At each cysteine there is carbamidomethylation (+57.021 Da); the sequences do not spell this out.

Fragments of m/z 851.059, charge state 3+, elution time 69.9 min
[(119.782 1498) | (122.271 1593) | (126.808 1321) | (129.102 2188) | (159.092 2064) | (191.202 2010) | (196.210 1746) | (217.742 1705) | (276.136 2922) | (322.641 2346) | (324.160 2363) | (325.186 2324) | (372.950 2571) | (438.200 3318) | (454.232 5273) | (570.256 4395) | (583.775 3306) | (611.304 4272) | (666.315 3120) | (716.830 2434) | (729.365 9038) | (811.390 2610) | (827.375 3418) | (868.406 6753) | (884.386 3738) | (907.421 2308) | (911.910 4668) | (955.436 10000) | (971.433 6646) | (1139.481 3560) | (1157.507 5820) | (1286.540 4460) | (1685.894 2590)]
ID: M[Oxidation]KPNIEPPENVEWSGAEASM[Oxidation]FR [fairly high, 90%]
Molecular formula: C110H167N29O37S2
Intensity explained: 58%
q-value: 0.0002
Protein match: Histone-lysine N-methyltransferase EZH2 (EZH2, Q15910)
Position in protein: 420-441
Protein's organism: Homo sapiens
Precursor neutral mass: 2550.155 Da
Residues the ladder does not order: M1-K2, P3-E6, P7-N10, A16-R22
Peak assignments: [(159.092, "W immonium"), (276.136, "b2"), (325.186, "int(PNI)"), (438.200, "int(PPEN)"), (454.232, "int(PNIE)"), (570.256, "y10-H2O²⁺"), (583.775, "b10²⁺"), (666.315, "int(PPENVE)"), (729.365, "b6"), (827.375, "y7"), (884.386, "y8"), (911.910, "y16²⁺"), (971.433, "y9"), (1139.481, "y10-H2O"), (1157.507, "y10"), (1286.540, "y11")]

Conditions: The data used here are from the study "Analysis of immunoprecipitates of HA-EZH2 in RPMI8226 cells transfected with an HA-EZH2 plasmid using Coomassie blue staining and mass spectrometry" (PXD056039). The sample analysed here came from Homo sapiens. The study seeks proteins that interact with EZH2 in the multiple myeloma cell line RPMI8226. Cells transfected with HA-tagged EZH2 were immunoprecipitated with an anti-HA antibody, the precipitate separated by SDS-PAGE, and stained bands analysed by LC-MS/MS; the two runs appear to be search results for bands containing EZH2 and AP2alpha. Enzyme: trypsin. Instrument: LTQ Orbitrap, HCD.